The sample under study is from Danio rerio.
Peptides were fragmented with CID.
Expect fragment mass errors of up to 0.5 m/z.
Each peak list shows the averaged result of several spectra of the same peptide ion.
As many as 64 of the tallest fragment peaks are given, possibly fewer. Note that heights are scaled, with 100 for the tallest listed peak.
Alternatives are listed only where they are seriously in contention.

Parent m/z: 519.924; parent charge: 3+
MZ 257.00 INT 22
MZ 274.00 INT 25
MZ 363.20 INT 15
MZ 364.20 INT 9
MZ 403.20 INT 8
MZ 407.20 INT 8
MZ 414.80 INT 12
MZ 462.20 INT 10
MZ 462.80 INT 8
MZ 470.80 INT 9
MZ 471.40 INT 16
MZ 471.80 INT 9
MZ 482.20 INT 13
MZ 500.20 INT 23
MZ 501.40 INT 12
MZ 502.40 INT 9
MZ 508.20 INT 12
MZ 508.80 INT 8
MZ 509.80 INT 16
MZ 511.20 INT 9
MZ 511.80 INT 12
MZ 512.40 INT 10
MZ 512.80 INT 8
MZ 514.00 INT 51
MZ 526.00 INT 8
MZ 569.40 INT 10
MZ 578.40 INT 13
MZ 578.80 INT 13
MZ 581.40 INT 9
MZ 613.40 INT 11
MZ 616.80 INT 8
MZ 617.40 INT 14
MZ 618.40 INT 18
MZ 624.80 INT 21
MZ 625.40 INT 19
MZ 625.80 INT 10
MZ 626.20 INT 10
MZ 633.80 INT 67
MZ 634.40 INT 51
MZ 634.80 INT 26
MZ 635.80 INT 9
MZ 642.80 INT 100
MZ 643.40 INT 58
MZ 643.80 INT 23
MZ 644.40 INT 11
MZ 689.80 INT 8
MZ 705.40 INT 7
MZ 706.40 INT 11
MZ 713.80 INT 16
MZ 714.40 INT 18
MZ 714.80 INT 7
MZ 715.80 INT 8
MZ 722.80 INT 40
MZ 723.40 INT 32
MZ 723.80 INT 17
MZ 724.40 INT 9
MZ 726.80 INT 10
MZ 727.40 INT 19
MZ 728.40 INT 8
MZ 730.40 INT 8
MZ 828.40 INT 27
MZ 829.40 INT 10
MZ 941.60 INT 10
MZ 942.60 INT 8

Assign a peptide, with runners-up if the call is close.
1. LC[+57.0215]EDVLTNIHTDK, probability 0.99

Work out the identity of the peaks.
y3 at 363.20, b3 at 403.20, y7++ at 414.80, y8++ at 471.40, y4-H2O or y12+++ at 482.20, y4 at 500.20, parent-H2O+++ at 514.00, y10++ at 578.40, y5 at 613.40, y11-H2O++ at 633.80, y11++ at 642.80, b12++ at 706.40, y12++ at 722.80, y6 at 727.40, y6 isotope at 728.40, b6 at 730.40, y7 at 828.40, y7 isotope at 829.40, y8 at 941.60

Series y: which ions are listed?
y3, y4, y5, y6, y7, y8, y10, y11 and y12.